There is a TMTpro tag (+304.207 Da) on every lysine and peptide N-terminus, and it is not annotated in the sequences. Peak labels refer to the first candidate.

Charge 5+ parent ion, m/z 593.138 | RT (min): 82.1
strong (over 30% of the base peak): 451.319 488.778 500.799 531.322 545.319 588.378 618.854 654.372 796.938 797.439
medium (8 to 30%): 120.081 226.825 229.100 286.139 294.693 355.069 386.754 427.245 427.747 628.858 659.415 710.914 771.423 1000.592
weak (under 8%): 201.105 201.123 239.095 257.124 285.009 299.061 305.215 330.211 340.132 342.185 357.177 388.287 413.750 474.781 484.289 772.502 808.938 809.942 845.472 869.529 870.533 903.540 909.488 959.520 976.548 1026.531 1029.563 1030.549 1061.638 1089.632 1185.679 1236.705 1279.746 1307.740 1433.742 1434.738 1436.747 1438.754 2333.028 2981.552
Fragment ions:
451.319 y1
588.378 y2
294.693 y2²⁺
659.415 y3
330.211 y3²⁺
772.502 y4
386.754 y4²⁺
903.540 y5
1000.592 y6
500.799 y6²⁺
1185.679 y8
628.858 y9²⁺
771.423 y12²⁺
976.548 b6
488.778 b6²⁺
1089.632 b7
545.319 b7²⁺
1236.705 b8
618.854 b8²⁺
1307.740 b9
654.372 b9²⁺
710.914 b10²⁺
796.938 b12²⁺
845.472 b5-NH3
959.520 b6-NH3
1061.638 a7
1279.746 a9
201.105 internal PM-CO
229.100 internal PM
257.124 internal AGQ
286.139 internal IGD
342.185 internal PML
357.177 internal AIGD
120.081 imm(F)
305.215 tag ion
797.439 b12²⁺ M+1
Possible identities: {"RTNVSNIFAIGDIAGQPMLAHK": "99%"}
Formula: C119[13C]14H219N33[15N]4O36S
Share of listed intensity explained: 82%
Backbone bonds with an ion: 14 of 21
Neutral mass: 2960.654 Da
Order taken from the database: R1-N6, G11-D12, G15-Q16

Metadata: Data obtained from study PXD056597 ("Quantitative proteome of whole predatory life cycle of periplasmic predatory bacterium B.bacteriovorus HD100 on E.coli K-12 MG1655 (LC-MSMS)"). The origin of the sample is Bdellovibrio bacteriovorus HD100. The digesting enzyme was trypsin. The instrument used was Orbitrap Fusion Lumos.